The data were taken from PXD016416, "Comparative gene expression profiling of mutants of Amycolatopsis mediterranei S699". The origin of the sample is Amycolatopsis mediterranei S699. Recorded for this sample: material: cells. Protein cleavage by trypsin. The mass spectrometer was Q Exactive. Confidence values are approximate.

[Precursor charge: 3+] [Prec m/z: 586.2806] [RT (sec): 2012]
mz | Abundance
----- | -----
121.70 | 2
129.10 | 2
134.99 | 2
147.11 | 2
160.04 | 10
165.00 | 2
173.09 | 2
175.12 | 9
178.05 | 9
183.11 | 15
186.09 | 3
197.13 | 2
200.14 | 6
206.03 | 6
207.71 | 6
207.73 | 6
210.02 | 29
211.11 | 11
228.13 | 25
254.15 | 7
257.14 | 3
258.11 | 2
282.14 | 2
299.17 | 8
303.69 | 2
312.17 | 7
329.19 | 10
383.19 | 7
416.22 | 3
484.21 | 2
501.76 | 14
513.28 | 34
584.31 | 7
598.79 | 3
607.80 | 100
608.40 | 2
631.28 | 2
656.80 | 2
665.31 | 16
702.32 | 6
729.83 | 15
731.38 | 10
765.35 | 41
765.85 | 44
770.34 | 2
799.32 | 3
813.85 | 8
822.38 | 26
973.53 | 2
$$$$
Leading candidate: LNAEDPDRDFAPSPGR 0.99
Molecular formula: C74H113N23O27; Calculated monoisotopic mass: 1755.8176 Da; Error: +1.3 ppm; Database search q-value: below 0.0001; Protein: biotin carboxylase (RAM_21220, A0A9R0NY31); Residues: 342-357; Organism: Amycolatopsis mediterranei
Matched peaks: 175.12: y1; 186.09: int. NA; 200.14: a2; 211.11: b2-NH3; 228.13: b2; 257.14: y5^2; 282.14: b3-NH3; 299.17: b3; 312.17: y3-NH3; 329.19: y3; 416.22: y4; 484.21: int. DPDR; 501.76: y9^2; 513.28: y5; 584.31: y6; 598.79: y11-H2O^2; 607.80: y11^2; 631.28: int. PDRDF; 656.80: y12-NH3^2; 665.31: y12^2; 702.32: int. PDRDFA; 729.83: y13^2; 731.38: y7; 765.35: y14^2; 765.85: y14^2 M+1; 813.85: y15-NH3^2; 822.38: y15^2